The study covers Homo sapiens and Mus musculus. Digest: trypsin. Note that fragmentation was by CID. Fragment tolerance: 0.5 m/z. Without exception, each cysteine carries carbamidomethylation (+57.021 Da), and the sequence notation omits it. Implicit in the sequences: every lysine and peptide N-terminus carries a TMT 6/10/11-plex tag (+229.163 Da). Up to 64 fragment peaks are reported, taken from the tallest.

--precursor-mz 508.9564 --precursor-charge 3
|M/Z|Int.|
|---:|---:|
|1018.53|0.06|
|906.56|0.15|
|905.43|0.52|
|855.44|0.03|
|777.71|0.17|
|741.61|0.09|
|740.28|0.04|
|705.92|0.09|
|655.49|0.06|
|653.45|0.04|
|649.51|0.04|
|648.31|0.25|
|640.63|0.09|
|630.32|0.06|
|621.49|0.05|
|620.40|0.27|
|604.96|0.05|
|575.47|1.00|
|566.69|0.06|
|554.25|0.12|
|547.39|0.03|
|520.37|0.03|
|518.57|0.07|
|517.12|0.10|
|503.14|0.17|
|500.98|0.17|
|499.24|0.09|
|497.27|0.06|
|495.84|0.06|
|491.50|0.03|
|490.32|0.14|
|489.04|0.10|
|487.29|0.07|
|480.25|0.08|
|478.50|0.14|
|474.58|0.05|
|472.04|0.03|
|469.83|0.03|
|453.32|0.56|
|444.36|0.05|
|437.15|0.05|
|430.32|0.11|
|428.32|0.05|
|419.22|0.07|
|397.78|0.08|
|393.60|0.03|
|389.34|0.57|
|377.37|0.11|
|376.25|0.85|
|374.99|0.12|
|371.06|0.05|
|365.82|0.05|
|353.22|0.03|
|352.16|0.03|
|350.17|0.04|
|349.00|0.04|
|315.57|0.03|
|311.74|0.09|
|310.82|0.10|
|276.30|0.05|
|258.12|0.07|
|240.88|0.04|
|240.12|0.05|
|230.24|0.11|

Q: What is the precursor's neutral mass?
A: First m/z − 1.00728, then × 3: 1523.847 Da.

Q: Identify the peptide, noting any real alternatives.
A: SISMEQLMK (prob. 0.99)

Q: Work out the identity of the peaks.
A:
| m/z | ion |
|---|---|
| 376.25 | y1+ |
| 620.40 | y3+ |
| 310.82 | y3++ |
| 374.99 | y4++ |
| 604.96 | y8++ |
| 430.32 | b2+ |
| 648.31 | b4+ |
| 389.34 | b5++ |
| 905.43 | b6+ |
| 453.32 | b6++ |
| 1018.53 | b7+ |
| 575.47 | b8++ |
| 490.32 | y2-NH3+ |
| 499.24 | b3-H2O+ |
| 630.32 | b4-H2O+ |
| 500.98 | b7-H2O++ |
| 503.14 | precursor-H2O+++ |
| 377.37 | y1+ isotope |
| 491.50 | y2-NH3+ isotope |
| 621.49 | y3+ isotope |
| 649.51 | b4+ isotope |
| 906.56 | b6+ isotope |

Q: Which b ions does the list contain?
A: b2, b4, b5, b6, b7 and b8.

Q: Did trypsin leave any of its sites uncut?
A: No, none.

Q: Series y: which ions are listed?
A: y1, y3, y4 and y8.

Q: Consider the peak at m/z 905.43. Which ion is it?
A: m/z 905.43 represents b6+, namely the first 6 residues (SISMEQ), charge 1+.